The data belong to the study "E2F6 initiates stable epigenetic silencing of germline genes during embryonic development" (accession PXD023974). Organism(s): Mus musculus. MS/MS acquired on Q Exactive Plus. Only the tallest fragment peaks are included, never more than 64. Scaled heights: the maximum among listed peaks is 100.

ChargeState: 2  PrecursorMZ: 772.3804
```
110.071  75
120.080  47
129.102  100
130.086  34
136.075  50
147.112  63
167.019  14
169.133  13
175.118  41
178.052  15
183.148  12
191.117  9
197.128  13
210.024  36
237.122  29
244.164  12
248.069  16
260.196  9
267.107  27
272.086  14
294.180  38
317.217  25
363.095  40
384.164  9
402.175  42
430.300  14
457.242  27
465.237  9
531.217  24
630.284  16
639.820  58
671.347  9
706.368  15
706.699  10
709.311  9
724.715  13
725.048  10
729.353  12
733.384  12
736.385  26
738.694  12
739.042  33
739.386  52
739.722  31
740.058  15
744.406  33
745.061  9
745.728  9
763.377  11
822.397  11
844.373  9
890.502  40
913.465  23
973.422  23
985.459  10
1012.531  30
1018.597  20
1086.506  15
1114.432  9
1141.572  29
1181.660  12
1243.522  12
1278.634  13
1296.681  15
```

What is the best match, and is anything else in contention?
SC(+57.02)DYKSEMLLGLK
Confidence: confident, 98%

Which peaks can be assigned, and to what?
ion	m/z
y1	147.11
y2	260.20
y3	317.22
y4	430.30
y8	890.50
y9	1018.60
y10	1181.66
y11	1296.68
b2	248.07
b3	363.10
y1-H2O	129.10
y1-NH3	130.09
p-H2O 2+	763.38
Y immonium	136.08
Likely also present: TYHEVVDEIYFK (2+), giving y2 294.18, b3 402.18, y3 457.24, b4 531.22, b5 630.28, b6 729.35, b7 844.37, y7 913.47, b8 973.42, y8 1012.53, b9 1086.51, y9 1141.57, y10 1278.63